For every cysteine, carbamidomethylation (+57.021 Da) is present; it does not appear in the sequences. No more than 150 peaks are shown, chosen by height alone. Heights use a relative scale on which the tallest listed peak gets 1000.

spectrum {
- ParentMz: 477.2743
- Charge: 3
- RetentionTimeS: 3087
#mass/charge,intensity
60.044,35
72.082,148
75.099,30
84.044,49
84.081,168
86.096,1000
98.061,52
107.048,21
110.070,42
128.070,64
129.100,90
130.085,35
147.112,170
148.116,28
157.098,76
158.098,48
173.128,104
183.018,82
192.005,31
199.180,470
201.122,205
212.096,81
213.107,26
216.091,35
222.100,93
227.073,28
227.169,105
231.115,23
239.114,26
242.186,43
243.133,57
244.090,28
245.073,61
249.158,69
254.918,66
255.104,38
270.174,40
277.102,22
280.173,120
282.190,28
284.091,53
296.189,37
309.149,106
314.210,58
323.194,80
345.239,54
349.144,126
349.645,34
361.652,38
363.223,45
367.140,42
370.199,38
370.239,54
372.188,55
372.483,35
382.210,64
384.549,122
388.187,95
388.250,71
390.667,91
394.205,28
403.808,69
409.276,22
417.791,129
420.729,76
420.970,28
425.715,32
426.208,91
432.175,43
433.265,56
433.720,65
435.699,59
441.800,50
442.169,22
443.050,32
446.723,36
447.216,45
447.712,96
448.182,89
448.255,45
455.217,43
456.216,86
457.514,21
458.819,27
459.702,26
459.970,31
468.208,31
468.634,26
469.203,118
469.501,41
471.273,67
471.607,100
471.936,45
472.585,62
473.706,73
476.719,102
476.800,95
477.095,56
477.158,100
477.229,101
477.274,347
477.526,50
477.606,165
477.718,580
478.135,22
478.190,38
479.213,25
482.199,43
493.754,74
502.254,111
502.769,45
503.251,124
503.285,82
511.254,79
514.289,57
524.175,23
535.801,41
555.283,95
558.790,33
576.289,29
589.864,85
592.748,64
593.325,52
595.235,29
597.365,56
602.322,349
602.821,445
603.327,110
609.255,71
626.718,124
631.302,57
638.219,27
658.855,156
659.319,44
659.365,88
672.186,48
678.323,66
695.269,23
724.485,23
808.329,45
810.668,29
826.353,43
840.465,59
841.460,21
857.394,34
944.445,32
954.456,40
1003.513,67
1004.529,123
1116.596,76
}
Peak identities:
147.112 → y1 +K
597.365 → y5
363.223 → y6++ +Q
840.465 → y7 +D
420.729 → y7++
1003.513 → y8 +Y
502.254 → y8++
1116.596 → y9 +I
602.322 → y10++ +S
658.855 → y11++ +L
227.169 → b2 +IL
314.210 → b3 +S
129.100 → y1-H2O
130.085 → y1-NH3
242.186 → y2-H2O
493.754 → y8-NH3++
593.325 → y10-H2O++
296.189 → b3-H2O
409.276 → b4-H2O
199.180 → a2
471.273 → precursor-H2O+++
479.213 → internal SIYD
482.199 → internal DQTH
60.044 → imm S
72.082 → imm V
84.044 → imm Q-NH3
84.081 → imm K-NH3
86.096 → imm L/I
110.070 → imm H
148.116 → y1 M+1
471.607 → precursor-H2O+++ M+1
602.821 → y10++ M+1
603.327 → y10++ M+2
Peptide candidates:
- ILSIYDQTHVIK, 99%
Mods: none
Explained intensity: 36%
Source protein: Serine/threonine-protein kinase (L484_004061, W9R3Q3)
Order not fixed by the main ion series: T8-I11

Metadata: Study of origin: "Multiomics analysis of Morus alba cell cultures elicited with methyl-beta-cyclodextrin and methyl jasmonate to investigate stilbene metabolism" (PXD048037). The sample was obtained from Morus alba. The sample: material: suspension culture cells; extract: total protein, phenol extraction, tryptic digest; time: 72 h. The protein sample was treated with trypsin for digestion. The peptide ions were fragmented by CID; the mass spectrometer was 6550 iFunnel Q-TOF LC/MS.